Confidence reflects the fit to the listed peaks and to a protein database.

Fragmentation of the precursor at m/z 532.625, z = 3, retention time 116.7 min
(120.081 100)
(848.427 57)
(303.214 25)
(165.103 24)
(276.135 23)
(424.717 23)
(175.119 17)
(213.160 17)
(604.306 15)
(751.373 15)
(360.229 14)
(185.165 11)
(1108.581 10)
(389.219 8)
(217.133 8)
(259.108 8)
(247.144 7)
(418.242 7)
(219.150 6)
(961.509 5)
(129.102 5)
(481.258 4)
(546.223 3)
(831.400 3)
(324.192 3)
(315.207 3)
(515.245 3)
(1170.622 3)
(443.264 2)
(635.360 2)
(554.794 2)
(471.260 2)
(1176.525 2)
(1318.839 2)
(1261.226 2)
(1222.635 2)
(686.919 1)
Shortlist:
* FQLVFLPFADDKR	0.99
Chemical formula: C77H114N18O19
Monoisotopic mass: 1594.8508 Da
Explained intensity: 87%
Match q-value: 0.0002
Labelled peaks: y1 = 175.119, y2 = 303.214, y3 = 418.242, y5 = 604.306, y6 = 751.373, y7 = 848.427, y7++ = 424.717, y8 = 961.509, y8++ = 481.258, y9 = 1108.581, y9++ = 554.794, b2 = 276.135, b3 = 389.219, b5 = 635.360, y7-NH3 = 831.400, b2-NH3 = 259.108, b4-NH3 = 471.260, LV-CO internal = 185.165, LV internal = 213.160, VF-CO internal = 219.150, VF internal = 247.144, LVF internal = 360.229, PFADD internal = 546.223, F immonium = 120.081

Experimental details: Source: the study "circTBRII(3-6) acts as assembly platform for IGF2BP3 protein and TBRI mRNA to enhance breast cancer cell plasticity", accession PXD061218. Taxon: Homo sapiens. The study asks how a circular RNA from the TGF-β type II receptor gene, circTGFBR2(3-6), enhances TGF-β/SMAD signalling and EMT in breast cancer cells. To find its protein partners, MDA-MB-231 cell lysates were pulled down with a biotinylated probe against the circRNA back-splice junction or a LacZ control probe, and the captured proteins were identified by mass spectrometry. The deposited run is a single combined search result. The sample: strain: MDA-MB-231; material: cell lysate; extract: RNA pull-down with biotinylated antisense probe, on-bead tryptic digest. Proteolytic enzyme: trypsin. Instrument: Orbitrap Exploris 480; fragmentation: HCD.